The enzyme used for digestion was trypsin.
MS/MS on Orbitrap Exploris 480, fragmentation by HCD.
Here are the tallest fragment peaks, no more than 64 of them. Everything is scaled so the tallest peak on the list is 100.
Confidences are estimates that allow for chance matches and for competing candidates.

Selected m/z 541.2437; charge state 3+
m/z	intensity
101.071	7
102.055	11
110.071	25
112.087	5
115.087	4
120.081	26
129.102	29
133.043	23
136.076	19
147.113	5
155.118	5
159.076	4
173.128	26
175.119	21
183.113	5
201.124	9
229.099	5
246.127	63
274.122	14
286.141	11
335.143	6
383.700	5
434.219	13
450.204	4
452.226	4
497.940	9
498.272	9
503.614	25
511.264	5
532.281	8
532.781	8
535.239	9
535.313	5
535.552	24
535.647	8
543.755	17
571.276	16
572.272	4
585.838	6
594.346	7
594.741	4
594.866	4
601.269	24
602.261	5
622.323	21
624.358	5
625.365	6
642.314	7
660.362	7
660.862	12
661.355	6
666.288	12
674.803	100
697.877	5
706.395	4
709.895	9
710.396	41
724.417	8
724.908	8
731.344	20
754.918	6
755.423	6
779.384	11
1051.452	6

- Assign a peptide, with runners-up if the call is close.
  C[Carbamidomethyl]LFDRQC[Carbamidomethyl]AHVC[Carbamidomethyl]R
Probability correct: 99%

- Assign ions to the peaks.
  - y10 2+, 674.803
- a2, 246.127
- imm F, 120.081
- imm H, 110.071
- y9 2+, 601.269
- a1, 133.043
- y1, 175.119
- y11 2+, 731.344
- y8 2+, 543.755
- y4, 571.276
- b2, 274.122
- y3, 434.219
- y10-NH3 2+, 666.288
- y4 2+, 286.141
- precursor-H2O 3+, 535.239
- imm Q, 101.071
- y5, 642.314
- b8, 1051.452
- imm R-NH3, 112.087
- y10 3+, 450.204